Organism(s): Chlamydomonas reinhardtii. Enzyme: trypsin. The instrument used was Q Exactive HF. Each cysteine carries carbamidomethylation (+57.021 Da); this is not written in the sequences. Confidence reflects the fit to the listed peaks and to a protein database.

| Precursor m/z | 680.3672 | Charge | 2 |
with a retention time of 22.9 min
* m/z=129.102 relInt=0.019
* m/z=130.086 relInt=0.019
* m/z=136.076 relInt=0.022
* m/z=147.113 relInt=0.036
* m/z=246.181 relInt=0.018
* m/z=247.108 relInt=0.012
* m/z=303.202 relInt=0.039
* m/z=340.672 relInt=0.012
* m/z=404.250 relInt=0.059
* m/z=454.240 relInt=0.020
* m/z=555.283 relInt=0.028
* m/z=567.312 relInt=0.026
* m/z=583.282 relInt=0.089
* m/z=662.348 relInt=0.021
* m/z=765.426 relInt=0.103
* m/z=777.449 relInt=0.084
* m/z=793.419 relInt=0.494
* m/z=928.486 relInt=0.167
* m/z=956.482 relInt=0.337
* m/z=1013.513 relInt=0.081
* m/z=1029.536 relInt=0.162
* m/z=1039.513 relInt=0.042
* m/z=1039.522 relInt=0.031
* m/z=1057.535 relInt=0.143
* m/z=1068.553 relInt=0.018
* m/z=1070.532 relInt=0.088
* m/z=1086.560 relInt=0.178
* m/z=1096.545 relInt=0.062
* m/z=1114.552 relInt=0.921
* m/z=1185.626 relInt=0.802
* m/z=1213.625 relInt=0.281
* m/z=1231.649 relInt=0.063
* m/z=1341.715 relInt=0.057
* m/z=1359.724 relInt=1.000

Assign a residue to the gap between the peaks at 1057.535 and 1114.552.
The distance between the peaks is 57.017, which fits the residue mass of glycine (G), 57.021.

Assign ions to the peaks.
y1 +K (147.113); y2 +V (246.181); y3 +G (303.202); y4 +T (404.250); y5 +Y (567.312); y7 +PL (777.449); b4 (454.240); b5 +E (583.282); b6++ +P (340.672); b7 +L (793.419); b8 +Y (956.482); b9 +T (1057.535); b10 +G (1114.552); b11 +V (1213.625); y1-H2O (129.102); y1-NH3 (130.086); b9-H2O (1039.522); b10-H2O (1096.545); a7 (765.426); a8 (928.486); a9 (1029.536); a10 (1086.560); a11 (1185.626); parent (1359.724); Imm-Y (136.076)

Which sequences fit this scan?
[Gln->pyro-Glu]-QSVREPLYTGVK
Probability: 99%

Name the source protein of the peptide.
ATP synthase subunit alpha (atpA, Q96550), residues 203 to 214.

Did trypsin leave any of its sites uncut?
The peptide has 1, after R4.